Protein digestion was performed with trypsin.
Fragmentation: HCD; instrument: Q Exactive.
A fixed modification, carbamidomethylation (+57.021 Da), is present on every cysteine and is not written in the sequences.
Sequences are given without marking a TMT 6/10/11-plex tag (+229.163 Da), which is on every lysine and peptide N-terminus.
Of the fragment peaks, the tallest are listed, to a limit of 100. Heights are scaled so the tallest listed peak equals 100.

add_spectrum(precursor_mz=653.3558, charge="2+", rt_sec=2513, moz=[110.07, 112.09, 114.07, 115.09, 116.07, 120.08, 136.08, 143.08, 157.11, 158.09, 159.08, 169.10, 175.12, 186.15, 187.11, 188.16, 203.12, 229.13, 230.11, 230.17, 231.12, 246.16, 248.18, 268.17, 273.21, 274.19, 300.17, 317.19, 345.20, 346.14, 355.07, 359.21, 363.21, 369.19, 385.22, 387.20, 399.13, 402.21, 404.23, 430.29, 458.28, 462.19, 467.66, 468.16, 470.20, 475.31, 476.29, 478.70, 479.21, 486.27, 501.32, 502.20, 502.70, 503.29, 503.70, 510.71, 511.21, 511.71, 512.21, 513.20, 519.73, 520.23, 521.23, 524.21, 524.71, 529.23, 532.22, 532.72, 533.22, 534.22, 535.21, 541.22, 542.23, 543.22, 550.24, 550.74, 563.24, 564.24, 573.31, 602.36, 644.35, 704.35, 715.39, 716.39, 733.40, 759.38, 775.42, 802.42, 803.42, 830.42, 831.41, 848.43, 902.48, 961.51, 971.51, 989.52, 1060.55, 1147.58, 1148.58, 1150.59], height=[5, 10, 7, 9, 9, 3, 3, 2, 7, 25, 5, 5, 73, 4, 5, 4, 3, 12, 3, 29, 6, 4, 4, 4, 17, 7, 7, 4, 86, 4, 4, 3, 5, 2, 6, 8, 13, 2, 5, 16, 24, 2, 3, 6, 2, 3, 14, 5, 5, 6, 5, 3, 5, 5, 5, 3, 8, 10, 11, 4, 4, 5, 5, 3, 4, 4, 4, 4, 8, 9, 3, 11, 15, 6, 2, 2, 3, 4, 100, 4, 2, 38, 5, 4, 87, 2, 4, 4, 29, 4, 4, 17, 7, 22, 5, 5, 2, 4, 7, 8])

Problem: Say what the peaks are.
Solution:
  112.09 immonium R-NH3
  115.09 int. AA-CO
  143.08 int. AA
  157.11 y1-H2O
  158.09 y1-NH3
  159.08 int. SA
  169.10 int. VS-H2O
  175.12 y1
  187.11 int. VS
  203.12 int. MV-CO
  229.13 y2-NH3
  230.11 int. SAA
  230.17 whole tag
  231.12 int. MV
  246.16 y2
  300.17 y3-NH3
  317.19 y3
  345.20 b1
  346.14 int. N[Deamidated]MV
  387.20 y4-NH3
  404.23 y4
  430.29 a2
  458.28 b2
  486.27 y5-NH3
  503.29 y5
  573.31 b3
  602.36 y6
  644.35 parent-H2O^2
  704.35 b4
  715.39 y7-H2O
  733.40 y7
  775.42 a5
  803.42 b5
  830.42 y8-H2O
  831.41 y8-NH3
  848.43 y8
  902.48 b6
  961.51 y9
  971.51 b7-H2O
  989.52 b7
  1060.55 b8

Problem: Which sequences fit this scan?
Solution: DLN[Deamidated]MVVSAAR (prob. 0.99)

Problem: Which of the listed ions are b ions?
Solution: b1, b2, b3, b4, b5, b6, b7 and b8.

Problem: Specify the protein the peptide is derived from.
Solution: Titin (Ttn, A2ASS6), residues 33322 to 33331.

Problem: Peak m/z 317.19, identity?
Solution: It is y3 at m/z 317.19: the last 3 residues (AAR), charge 1+.

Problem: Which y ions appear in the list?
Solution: y1, y2, y3, y4, y5, y6, y7, y8 and y9.